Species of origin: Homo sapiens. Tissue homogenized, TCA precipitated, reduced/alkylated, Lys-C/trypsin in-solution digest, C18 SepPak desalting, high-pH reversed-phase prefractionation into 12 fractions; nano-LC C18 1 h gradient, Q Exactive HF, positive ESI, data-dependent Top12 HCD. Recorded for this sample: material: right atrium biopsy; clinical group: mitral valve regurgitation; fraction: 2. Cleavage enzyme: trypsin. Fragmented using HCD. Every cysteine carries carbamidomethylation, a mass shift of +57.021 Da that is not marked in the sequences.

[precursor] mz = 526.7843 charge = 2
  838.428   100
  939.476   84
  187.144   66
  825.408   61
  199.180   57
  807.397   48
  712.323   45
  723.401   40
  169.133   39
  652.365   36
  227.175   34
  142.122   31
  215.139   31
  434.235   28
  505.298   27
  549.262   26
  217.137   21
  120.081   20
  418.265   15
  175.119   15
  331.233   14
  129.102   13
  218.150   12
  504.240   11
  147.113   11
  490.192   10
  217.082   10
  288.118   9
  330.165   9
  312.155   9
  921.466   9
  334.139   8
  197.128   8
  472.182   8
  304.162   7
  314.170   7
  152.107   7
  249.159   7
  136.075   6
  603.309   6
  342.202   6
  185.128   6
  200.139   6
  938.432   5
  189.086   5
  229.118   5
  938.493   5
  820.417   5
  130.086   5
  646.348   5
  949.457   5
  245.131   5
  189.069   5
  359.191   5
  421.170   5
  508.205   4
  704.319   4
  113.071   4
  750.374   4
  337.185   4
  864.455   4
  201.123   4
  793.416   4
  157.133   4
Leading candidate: ITDAFSSLAK
Confidence: secure
Lower-ranked matches: none close
Elemental formula: C47H77N11O16
Error: -0.9 ppm
Backbone bonds with an ion: 9 of 9
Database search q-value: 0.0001
Protein: Vacuolar protein sorting-associated protein 33B (VPS33B, Q9H267)
Species: Homo sapiens
Fragment assignments: 120.081 F immonium, 129.102 y1-H2O, 130.086 y1-NH3, 147.113 y1, 157.133 int. LA-CO, 185.128 int. LA, 187.144 a2, 189.086 int. TD-CO, 197.128 b2-H2O, 200.139 y2-H2O, 201.123 y2-NH3, 215.139 b2, 217.082 int. TD, 218.150 y2, 288.118 int. TDA, 312.155 b3-H2O, 330.165 b3, 331.233 y3, 334.139 int. DAF, 359.191 int. SSLA, 418.265 y4, 421.170 int. DAFS, 505.298 y5, 652.365 y6, 704.319 b7-H2O, 723.401 y7, 820.417 y8-H2O, 838.428 y8, 921.466 y9-H2O, 939.476 y9